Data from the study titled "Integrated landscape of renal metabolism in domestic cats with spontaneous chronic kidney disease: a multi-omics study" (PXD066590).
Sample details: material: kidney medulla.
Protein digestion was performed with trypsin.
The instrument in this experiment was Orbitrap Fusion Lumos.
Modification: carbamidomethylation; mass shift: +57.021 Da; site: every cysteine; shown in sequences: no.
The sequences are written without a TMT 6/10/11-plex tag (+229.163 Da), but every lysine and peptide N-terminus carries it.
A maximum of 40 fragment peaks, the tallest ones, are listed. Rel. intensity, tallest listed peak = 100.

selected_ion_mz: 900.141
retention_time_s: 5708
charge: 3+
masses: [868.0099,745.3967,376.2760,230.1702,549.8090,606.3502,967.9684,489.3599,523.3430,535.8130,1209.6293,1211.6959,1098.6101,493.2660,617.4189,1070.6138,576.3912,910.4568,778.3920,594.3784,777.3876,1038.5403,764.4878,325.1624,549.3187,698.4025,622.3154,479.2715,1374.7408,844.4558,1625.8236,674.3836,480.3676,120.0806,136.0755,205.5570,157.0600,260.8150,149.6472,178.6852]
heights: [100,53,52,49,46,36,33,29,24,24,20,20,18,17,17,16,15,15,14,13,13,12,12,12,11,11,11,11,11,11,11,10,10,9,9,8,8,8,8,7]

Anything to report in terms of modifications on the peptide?
Yes. Present: deamidation on N11.

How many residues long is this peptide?
19 residues.

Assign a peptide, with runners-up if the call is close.
- TSRPENAIIYN(+0.98)SNEDFQIK | 98%

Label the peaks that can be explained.
b11++ (745.3967), y1+ (376.2760), cleaved tag (230.1702), b8++ (549.8090), b9++ (606.3502), b15++ (967.9684), y2+ (489.3599), y8+ (1209.6293), b9+ (1211.6959), b8+ (1098.6101), b7++ (493.2660), y3+ (617.4189), a8+ (1070.6138), b14++ (910.4568), y4+ (764.4878), imm. F (120.0806), imm. Y (136.0755)

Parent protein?
Transketolase (TKT, A0ABI7YVR3), residues 535 to 553.